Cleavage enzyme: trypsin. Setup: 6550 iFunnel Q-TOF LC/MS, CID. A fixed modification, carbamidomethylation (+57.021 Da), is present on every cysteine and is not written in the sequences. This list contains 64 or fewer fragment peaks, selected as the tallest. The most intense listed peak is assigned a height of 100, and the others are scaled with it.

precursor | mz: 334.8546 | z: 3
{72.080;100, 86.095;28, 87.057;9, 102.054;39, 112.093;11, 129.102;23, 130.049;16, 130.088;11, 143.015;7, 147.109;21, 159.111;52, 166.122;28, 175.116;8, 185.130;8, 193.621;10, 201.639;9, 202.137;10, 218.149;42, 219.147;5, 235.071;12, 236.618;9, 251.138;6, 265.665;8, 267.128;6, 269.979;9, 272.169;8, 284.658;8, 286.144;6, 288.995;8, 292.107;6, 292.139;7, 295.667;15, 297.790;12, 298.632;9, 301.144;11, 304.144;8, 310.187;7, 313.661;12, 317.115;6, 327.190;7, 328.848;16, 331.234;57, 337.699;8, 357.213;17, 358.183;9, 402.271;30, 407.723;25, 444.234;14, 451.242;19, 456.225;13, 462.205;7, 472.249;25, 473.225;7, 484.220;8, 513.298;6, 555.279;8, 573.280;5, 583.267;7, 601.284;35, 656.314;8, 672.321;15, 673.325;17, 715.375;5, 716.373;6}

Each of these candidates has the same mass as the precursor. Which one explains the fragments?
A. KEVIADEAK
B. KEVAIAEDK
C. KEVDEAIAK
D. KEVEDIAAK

C (KEVDEAIAK). b and y ions that find a matching peak: 3 for A, 1 for B, 9 for C and 6 for D.

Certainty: 0.98
Identified fragments: y2 +AK 218.149 | y3 +I 331.234 | y3^2 166.122 | y4 +A 402.271 | y4^2 201.639 | b3 +KEV 357.213 | b5 +DE 601.284 | b5^2 301.144 | b6 +A 672.321 | y1-H2O 129.102 | y1-NH3 130.088 | y5-H2O 513.298 | b5-H2O 583.267 | b5-H2O^2 292.139 | precursor-H2O^3 328.848 | int AI 185.130 | imm V 72.080 | imm L/I 86.095 | imm E 102.054